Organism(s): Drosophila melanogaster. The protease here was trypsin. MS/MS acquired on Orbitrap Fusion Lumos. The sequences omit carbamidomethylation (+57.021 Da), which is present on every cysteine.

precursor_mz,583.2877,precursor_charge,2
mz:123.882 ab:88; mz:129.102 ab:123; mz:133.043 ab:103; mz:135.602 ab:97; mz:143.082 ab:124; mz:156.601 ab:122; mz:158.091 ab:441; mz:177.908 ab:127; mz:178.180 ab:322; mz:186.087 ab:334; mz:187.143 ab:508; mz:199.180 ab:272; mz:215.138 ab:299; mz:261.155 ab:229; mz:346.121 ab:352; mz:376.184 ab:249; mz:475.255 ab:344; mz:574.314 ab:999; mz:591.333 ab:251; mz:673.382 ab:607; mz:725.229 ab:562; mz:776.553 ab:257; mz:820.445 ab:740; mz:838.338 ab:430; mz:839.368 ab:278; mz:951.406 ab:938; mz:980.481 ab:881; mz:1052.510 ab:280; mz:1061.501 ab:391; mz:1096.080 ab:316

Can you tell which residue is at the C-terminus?
Lysine, i.e. K.

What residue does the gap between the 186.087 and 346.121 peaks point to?
They sit 160.034 apart, and that matches cysteine (C) with carbamidomethylation (residue mass 160.031).

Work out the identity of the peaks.
129.102 [y1-18], 133.043 [imm(C(cam))], 158.091 [a2], 186.087 [b2], 261.155 [y2], 346.121 [b3], 376.184 [y3], 475.255 [y4], 574.314 [y5], 673.382 [y6], 820.445 [y7], 980.481 [y8]

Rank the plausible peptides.
NACFVVVDNK [99%]

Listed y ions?
y2, y3, y4, y5, y6, y7 and y8.

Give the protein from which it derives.
ER membrane protein complex subunit 8/9 homolog (EMC8-9, Q9W1Y1), residues 111 to 120.